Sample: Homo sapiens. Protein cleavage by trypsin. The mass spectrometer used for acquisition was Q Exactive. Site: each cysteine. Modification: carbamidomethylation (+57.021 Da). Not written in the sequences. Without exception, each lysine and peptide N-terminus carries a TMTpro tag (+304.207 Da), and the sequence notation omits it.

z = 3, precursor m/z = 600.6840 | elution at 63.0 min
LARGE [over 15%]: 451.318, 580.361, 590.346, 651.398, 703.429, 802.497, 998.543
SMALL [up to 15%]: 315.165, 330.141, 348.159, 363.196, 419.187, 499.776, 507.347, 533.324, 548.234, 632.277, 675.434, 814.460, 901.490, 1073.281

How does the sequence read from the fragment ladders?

In neutral form, the 3+ precursor at m/z 600.6840 has a mass of 1799.030 Da.

y ions, from the C-terminus, starting at water plus a proton (19.018):
y1 451.318: +432.300 = K(+304.21)
y2 580.361: +129.043 = E
y3 651.398: +71.037 = A
y4 814.460: +163.062 = Y
y5 901.490: +87.030 = S
y6 998.543: +97.053 = P
The gap from the last y ion to the whole peptide (MH+) is 801.49, which corresponds to an unread stretch

b series read N-terminus first; origin at a proton (1.007):
b2 533.324: +532.317 = perhaps D + L/I, or E + V, or M + P, after taking off the terminal +304.21 (order unknown)
b3 590.346: +57.022 = G
b4 703.429: +113.083 = L/I
b5 802.497: +99.068 = V

That gives {532.317}GLVPSYAEK; these steps do not settle the rest. Each L may be isoleucine.

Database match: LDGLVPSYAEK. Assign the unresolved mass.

- (tmtpro)-LD: calculated 532.318, observed 532.317
Total: 1799.033 Da calculated, 1799.030 Da from the precursor.

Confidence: very high
Annotated peaks: y(1)+ 451.318; y(2)+ 580.361; y(3)+ 651.398; y(4)+ 814.460; y(5)+ 901.490; y(6)+ 998.543; y(6)++ 499.776; b(2)+ 533.324; b(3)+ 590.346; b(4)+ 703.429; b(5)+ 802.497; a(4)+ 675.434; PSYAE internal 548.234